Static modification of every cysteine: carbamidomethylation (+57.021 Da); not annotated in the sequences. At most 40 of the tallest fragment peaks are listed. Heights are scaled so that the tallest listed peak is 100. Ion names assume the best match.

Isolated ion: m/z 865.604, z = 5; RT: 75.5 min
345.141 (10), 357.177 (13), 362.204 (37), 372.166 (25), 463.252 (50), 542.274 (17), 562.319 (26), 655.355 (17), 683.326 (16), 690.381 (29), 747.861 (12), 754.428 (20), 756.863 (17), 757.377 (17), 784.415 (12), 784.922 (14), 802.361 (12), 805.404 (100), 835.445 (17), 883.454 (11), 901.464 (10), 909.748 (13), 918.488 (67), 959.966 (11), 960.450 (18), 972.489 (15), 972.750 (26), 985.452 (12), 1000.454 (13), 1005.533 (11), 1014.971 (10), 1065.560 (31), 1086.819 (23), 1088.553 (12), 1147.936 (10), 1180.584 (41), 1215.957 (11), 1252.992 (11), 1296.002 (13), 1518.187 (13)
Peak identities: 345.141 is internal ETN; 357.177 is internal LDQ; 362.204 is y3; 372.166 is b3; 463.252 is y4; 542.274 is b5; 562.319 is y5; 655.355 is b6; 683.326 is b13++; 690.381 is y6; 747.861 is b14-H2O++; 754.428 is b7; 756.863 is b14++; 805.404 is y7; 901.464 is y8-NH3; 918.488 is y8; 1065.560 is y9; 1086.819 is b31+++; 1180.584 is y10
Peptide call: SHFGLIVGDSQHSFPFSGDETNHASATSTQDFLDQVTSQK via the M+1 peak
Chance of being right: 0.85
Other candidates: nothing close
Modified residues: none | Elemental formula: C187H276N52O67 | Theoretical neutral mass: 4321.9788 Da | Species: Homo sapiens | Neutral mass: 4322.984 Da (M+1 peak)

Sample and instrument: Organism of origin: Homo sapiens. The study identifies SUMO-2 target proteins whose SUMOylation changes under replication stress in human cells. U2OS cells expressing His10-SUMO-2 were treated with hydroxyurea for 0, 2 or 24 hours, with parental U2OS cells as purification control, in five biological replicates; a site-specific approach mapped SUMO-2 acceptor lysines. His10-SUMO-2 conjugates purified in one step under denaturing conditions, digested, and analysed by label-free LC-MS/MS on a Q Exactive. Sample conditions: strain: U2OS; treatment: hydroxyurea; time: 24 h; extract: His10-SUMO-2 conjugate purification (denaturing). Proteins were digested with trypsin. Method used for fragmentation: HCD.